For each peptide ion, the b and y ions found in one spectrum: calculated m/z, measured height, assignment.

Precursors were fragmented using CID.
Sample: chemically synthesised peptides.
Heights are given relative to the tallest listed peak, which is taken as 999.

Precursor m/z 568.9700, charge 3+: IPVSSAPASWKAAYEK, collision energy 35
211.144 47 b2+
220.113 1 y3++
276.155 7 y2+
291.150 1 y5++
310.213 29 b3+
355.198 8 y6++
397.245 16 b4+
439.219 17 y3+
448.237 22 y7++
484.277 14 b5+
510.256 23 y4+
527.272 19 y9++
555.314 33 b6+
562.809 36 b11++
575.798 87 y10++
581.293 44 y5+
598.327 9 b12++
611.317 55 y11++
633.846 7 b13++
652.366 8 b7+
654.833 195 y12++
698.349 999 y13++
709.388 43 y6+
715.377 11 b14++
723.404 34 b8+
747.883 922 y14++
779.899 23 b15++
796.409 417 y15++
810.436 12 b9+
895.467 13 y7+
982.499 9 y8+
996.515 12 b10+
1053.536 4 y9+
1124.610 1 b11+
1150.589 34 y10+
1195.647 1 b12+
1221.626 2 y11+
1266.684 1 b13+
1308.658 1 y12+
1395.690 2 y13+

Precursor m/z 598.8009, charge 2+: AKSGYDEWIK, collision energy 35
200.139 125 b2+
254.132 12 b5++
260.197 19 y2+
287.171 24 b3+
311.645 2 b6++
344.193 8 b4+
376.167 1 b7++
427.208 2 y6++
446.276 59 y3+
455.719 6 y7++
469.206 5 b8++
499.235 1 y8++
507.256 25 b5+
563.282 150 y9++
575.319 166 y4+
622.283 108 b6+
690.346 65 y5+
751.326 31 b7+
853.409 50 y6+
910.430 233 y7+
937.405 49 b8+
997.463 999 y8+
1050.489 131 b9+

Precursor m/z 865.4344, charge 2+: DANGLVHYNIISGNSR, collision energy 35
262.151 4 y2+
301.114 15 b3+
358.136 45 b4+
376.194 7 y3+
433.215 52 y4+
435.709 2 b8++
471.220 48 b5+
512.265 1 y9++
520.247 203 y5+
549.272 1 b10++
570.288 44 b6+
580.794 153 y10++
605.814 1 b11++
630.328 69 y11++
633.331 215 y6+
649.330 1 b12++
686.870 28 y12++
707.347 194 b7+
715.381 117 y13++
734.863 2 b14++
746.416 114 y7+
772.402 119 y14++
778.379 3 b15++
807.921 403 y15++
860.458 71 y8+
870.410 42 b8+
984.453 72 b9+
1023.522 619 y9+
1097.537 144 b10+
1160.581 999 y10+
1210.621 152 b11+
1259.649 350 y11+
1297.654 29 b12+
1354.675 8 b13+
1372.733 16 y12+
1429.755 21 y13+
1468.718 17 b14+
1543.798 2 y14+
1555.750 9 b15+

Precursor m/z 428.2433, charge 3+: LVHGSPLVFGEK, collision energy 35
147.113 8 y1+
167.092 1 y3++
175.613 1 b3++
213.160 3 b2+
240.626 223 y4++
276.155 8 y2+
290.160 266 y5++
296.166 138 b6++
333.177 329 y3+
346.703 2 y6++
350.219 7 b3+
352.708 408 b7++
395.229 69 y7++
402.242 728 b8++
407.240 3 b4+
438.745 1 y8++
467.256 42 y9++
475.777 262 b9++
480.245 999 y4+
494.272 36 b5+
504.287 13 b10++
535.785 18 y10++
568.809 20 b11++
579.314 551 y5+
585.319 2 y11++
591.325 97 b6+
692.398 22 y6+
704.409 424 b7+
789.451 4 y7+
803.477 142 b8+
950.546 1 b9+
1007.567 1 b10+

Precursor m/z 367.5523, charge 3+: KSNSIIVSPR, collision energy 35
175.119 50 y1+
180.106 25 y3++
209.108 57 b4++
216.134 6 b2+
229.640 270 y4++
265.650 455 b5++
272.172 72 y2+
286.182 482 y5++
322.192 488 b6++
330.177 19 b3+
342.724 21 y6++
359.204 609 y3+
371.727 4 b7++
386.240 12 y7++
415.243 77 b8++
417.209 235 b4+
443.261 35 y8++
458.272 999 y4+
486.777 4 y9++
530.293 709 b5+
571.356 662 y5+
643.377 311 b6+
684.440 4 y6+
742.446 20 b7+
829.478 1 b8+

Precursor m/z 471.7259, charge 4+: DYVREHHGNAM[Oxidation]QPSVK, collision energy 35
147.113 12 y1+
167.110 1 y3++
215.637 79 y4++
246.181 6 y2+
267.461 2 b6+++
267.637 2 b4++
279.098 12 b2+
279.666 12 y5++
313.147 1 b7+++
332.155 1 b8+++
332.158 1 b5++
333.213 24 y3+
353.184 118 y6++
362.178 1 y10+++
370.169 14 b9+++
378.166 2 b3+
388.702 68 y7++
393.848 101 b10+++
400.688 8 b6++
407.865 17 y11+++
430.266 639 y4+
442.860 999 b11+++
445.724 7 y8++
450.879 17 y12+++
474.234 1 y9++
502.913 10 y13+++
535.935 122 y14+++
546.907 34 b14+++
554.750 152 b9++
558.325 183 y5+
590.268 480 b10++
590.290 480 y15+++
611.293 3 y11++
663.786 402 b11++
705.360 14 y6+
727.815 145 b12++
776.341 1 b13++
776.397 1 y7+
800.369 8 b6+
819.858 4 b14++
869.392 1 b15++
937.427 1 b7+
947.461 1 y9+

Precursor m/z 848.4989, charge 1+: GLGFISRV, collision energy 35
274.187 21 y2+
361.219 55 y3+
375.203 269 b4+
474.303 56 y4+
488.287 170 b5+
575.319 69 b6+
621.372 56 y5+
678.393 110 y6+
731.420 999 b7+
791.477 32 y7+

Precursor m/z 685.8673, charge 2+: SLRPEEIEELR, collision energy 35
201.123 9 b2+
288.203 575 y2+
292.164 4 b5++
330.190 6 y5++
357.224 204 b3+
413.227 6 b7++
417.246 156 y3+
454.277 15 b4+
459.232 3 y7++
477.748 14 b8++
507.759 49 y8++
542.269 41 b9++
546.288 36 y4+
583.320 185 b5+
585.809 35 y9++
598.812 15 b10++
642.351 37 y10++
659.372 214 y5+
712.362 179 b6+
788.415 188 y6+
825.446 87 b7+
917.457 24 y7+
954.489 322 b8+
1014.510 826 y8+
1083.532 999 b9+
1170.611 1 y9+
1196.616 159 b10+

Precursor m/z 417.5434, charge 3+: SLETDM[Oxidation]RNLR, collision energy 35
175.119 2 y1+
201.123 91 b2+
279.677 1 y4++
288.203 1 y2+
330.166 14 b3+
353.195 92 y5++
402.246 3 y3+
410.708 10 y6++
425.192 1 b7++
431.214 1 b4+
461.232 67 y7++
482.214 1 b8++
525.753 999 y8++
538.756 1 b9++
546.241 15 b5+
558.347 1 y4+
582.296 15 y9++
693.276 1 b6+
705.382 1 y5+

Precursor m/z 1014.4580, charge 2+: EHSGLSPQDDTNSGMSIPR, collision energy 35
354.141 15 b3+
385.256 27 y3+
411.162 9 b4+
472.288 89 y4+
524.246 111 b5+
539.253 9 y10++
584.249 15 b11++
603.328 32 y5+
611.278 170 b6+
641.271 7 b12++
660.350 92 y6+
684.787 15 b13++
708.331 15 b7+
709.322 128 y13++
713.297 10 b14++
747.382 93 y7+
752.838 44 y14++
778.818 6 b15++
809.380 4 y15++
822.334 7 b16++
836.390 48 b8+
837.891 21 y16++
861.425 78 y8+
881.407 220 y17++
927.402 16 b18++
949.937 84 y18++
951.417 167 b9+
962.472 266 y9+
1066.444 96 b10+
1077.499 286 y10+
1167.491 10 b11+
1192.526 135 y11+
1281.534 20 b12+
1320.585 32 y12+
1368.566 8 b13+
1417.638 999 y13+
1425.588 8 b14+
1504.670 443 y14+
1556.628 34 b15+
1617.754 29 y15+
1643.660 21 b16+
1674.775 109 y16+
1756.744 84 b17+
1761.807 134 y17+
1853.797 5 b18+